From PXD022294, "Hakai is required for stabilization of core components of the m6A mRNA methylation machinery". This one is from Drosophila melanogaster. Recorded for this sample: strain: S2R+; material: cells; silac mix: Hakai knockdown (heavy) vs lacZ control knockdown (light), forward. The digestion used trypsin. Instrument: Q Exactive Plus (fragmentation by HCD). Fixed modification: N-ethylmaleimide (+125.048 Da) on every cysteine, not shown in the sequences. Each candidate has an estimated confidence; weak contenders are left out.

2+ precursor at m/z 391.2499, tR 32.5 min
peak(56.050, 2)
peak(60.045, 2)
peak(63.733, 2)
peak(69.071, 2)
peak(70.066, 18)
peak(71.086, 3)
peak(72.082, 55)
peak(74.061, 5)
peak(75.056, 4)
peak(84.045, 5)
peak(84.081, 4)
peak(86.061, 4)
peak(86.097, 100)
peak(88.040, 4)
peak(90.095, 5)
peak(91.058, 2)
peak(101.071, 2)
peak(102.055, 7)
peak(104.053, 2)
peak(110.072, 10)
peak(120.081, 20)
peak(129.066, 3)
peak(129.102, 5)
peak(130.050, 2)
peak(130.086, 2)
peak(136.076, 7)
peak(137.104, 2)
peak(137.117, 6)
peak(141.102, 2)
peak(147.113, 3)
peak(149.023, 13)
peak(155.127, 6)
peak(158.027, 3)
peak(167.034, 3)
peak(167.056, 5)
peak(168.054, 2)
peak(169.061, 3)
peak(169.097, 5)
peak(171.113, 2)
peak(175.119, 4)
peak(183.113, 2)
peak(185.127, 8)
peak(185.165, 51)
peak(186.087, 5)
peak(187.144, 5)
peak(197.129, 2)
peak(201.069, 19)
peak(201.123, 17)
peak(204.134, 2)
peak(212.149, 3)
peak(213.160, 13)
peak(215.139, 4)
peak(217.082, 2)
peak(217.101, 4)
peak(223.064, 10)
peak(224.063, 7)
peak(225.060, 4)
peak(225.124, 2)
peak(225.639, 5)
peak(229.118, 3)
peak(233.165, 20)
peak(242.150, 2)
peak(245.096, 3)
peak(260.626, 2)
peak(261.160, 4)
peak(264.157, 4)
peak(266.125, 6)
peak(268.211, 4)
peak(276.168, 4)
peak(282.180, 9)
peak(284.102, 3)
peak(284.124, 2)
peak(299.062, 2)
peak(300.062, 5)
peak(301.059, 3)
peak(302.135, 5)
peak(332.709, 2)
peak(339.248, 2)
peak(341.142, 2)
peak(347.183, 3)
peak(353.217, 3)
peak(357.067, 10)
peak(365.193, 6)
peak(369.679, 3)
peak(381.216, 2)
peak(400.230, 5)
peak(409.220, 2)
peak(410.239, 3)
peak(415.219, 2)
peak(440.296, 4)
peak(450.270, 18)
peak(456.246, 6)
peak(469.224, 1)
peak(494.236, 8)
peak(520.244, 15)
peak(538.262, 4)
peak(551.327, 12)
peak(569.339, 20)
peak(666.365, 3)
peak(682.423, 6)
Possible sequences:
#1 VIETAIK[Label:13C(6)15N(2)]: fairly confident, 90%
Modifications: a heavy SILAC label on K7
Elemental formula: C29[13C]6H64N6[15N]2O11
Precursor error: +2.0 ppm
Share of listed intensity explained: 43%
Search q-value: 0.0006
Protein: Peroxisomal multifunctional enzyme type 2 (Mfe2, Q9VXJ0)
Organism: Drosophila melanogaster
Residues the ladder does not order: none
Annotated peaks: V immonium at 72.082 | T immonium at 74.061 | E-H2O immonium at 84.045 | L/I immonium at 86.097 | E immonium at 102.055 | y_1-H2O at 137.117 | y_1 at 155.127 | a_2 at 185.165 | b_2 at 213.160 | y_2 at 268.211 | y_5-H2O++ at 276.168 | ETA-H2O internal at 284.124 | ETA internal at 302.135 | y_6-H2O++ at 332.709 | y_3 at 339.248 | IETA internal at 415.219 | y_4 at 440.296 | y_5-H2O at 551.327 | y_5 at 569.339 | y_6 at 682.423